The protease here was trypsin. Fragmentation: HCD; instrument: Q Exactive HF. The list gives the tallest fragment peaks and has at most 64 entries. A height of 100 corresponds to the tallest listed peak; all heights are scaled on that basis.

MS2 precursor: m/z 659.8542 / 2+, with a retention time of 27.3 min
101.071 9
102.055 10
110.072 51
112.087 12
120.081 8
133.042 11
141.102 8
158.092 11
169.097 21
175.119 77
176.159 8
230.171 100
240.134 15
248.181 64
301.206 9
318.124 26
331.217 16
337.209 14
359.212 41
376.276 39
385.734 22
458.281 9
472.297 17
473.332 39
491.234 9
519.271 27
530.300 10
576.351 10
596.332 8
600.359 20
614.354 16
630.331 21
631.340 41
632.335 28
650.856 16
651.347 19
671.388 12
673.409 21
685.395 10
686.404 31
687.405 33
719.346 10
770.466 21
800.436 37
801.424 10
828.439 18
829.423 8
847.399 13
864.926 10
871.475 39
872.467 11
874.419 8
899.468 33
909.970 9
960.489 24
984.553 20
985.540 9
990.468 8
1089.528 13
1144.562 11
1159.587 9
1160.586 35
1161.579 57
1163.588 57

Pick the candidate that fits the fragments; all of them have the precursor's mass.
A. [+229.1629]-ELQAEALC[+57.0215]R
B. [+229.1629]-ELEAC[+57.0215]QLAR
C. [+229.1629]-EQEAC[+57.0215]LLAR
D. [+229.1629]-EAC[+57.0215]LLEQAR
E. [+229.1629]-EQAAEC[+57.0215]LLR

[+229.1629]-ELQAEALC[+57.0215]R, choice A.

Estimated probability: 99%
Annotated peaks: Q immonium = 101.071, E immonium = 102.055, R-NH3 immonium = 112.087, C(cam) immonium = 133.042, y1-NH3 = 158.092, y1 = 175.119, tag ion = 230.171, y2-NH3 = 318.124, a1 = 331.217, b1 = 359.212, b2 = 472.297, y4 = 519.271, b3 = 600.359, parent-H2O^2 = 650.856, parent-NH3^2 = 651.347, b4 = 671.388, y6 = 719.346, b5 = 800.436, y7 = 847.399, b6 = 871.475, y8 = 960.489, b7 = 984.553